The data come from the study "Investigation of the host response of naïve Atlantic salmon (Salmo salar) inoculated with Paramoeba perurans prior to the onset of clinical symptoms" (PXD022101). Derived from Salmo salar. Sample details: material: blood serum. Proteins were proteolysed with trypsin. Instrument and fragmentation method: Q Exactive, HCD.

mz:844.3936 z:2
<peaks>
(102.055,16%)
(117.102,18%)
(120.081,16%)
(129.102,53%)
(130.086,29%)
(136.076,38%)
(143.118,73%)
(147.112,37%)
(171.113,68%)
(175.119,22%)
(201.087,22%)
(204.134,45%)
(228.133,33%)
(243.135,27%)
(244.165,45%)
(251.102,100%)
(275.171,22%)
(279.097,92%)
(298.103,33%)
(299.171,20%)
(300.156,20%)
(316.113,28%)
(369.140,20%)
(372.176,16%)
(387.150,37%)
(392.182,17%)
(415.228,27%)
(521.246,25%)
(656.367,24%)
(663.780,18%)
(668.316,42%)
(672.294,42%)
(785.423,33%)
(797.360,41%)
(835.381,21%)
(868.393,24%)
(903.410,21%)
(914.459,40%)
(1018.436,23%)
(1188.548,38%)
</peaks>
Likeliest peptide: EADAIAVDGGEVYTAGK with a sodium ion in place of a proton (+21.982 Da) (unlocalised)
Posterior probability: 0.90
Peak identities:
147.112 y1
204.134 y2
275.171 y3
903.410 y9
1018.436 y10
1188.548 y12
201.087 b2
316.113 b3
387.150 b4
129.102 y1-18
130.086 y1-17
298.103 b3-18
369.140 b4-18
102.055 a1
835.381 parent-18^2
300.156 int. DAI
136.076 imm(Y)